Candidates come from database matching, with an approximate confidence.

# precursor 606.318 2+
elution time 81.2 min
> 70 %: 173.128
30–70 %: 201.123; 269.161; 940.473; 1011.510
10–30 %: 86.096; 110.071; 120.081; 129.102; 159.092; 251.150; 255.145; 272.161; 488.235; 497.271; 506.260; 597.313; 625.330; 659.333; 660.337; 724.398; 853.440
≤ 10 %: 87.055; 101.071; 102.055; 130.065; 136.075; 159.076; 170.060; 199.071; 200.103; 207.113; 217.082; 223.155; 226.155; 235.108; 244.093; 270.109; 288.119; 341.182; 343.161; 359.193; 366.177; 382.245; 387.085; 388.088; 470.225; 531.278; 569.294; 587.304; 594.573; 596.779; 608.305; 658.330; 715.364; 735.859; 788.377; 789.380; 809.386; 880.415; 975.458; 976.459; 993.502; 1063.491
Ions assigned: 269.161: y2 +HL; 382.245: y3 +L; 497.271: y4 +D; 625.330: y5 +Q; 724.398: y6 +V; 853.440: y7 +E; 940.473: y8 +S; 1011.510: y9 +A; 506.260: y9++; 201.123: b2 +SL; 272.161: b3 +A; 359.193: b4 +S; 488.235: b5 +E; 587.304: b6 +V; 715.364: b7 +Q; 251.150: y2-H2O; 608.305: y5-NH3; 993.502: y9-H2O; 341.182: b4-H2O; 470.225: b5-H2O; 569.294: b6-H2O; 173.128: a2; 597.313: precursor-H2O++; 159.076: internal AS; 199.071: internal SE-H2O; 217.082: internal SE; 244.093: internal QD; 270.109: internal ASE-H2O; 288.119: internal ASE; 343.161: internal VQD; 366.177: internal DLH; 86.096: L/I immonium; 101.071: Q immonium; 102.055: E immonium; 110.071: H immonium
Leading candidate: SLASEVQDLHL (secure)
Modified residues: none
Formula: C52H86N14O19
Share of listed intensity explained: 70%
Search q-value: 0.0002
Species: Homo sapiens
Measured neutral mass: 1210.621 Da

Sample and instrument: The sample analysed here came from Homo sapiens. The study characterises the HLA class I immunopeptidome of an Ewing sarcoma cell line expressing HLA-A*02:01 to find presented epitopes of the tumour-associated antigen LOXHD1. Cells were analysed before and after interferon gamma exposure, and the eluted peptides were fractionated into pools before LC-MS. Recorded for this sample: run type: fraction series; strain: SK-N-MC expressing HLA-A*02:01; material: cells; health: Ewing sarcoma; treatment: interferon gamma; dose: 100 IU/mL; time: 24 h; extract: HLA class I peptides (bb7.2 immunoprecipitation); fraction: 1. The peptides were analyzed without enzymatic digestion. These are HCD spectra acquired on Orbitrap Fusion.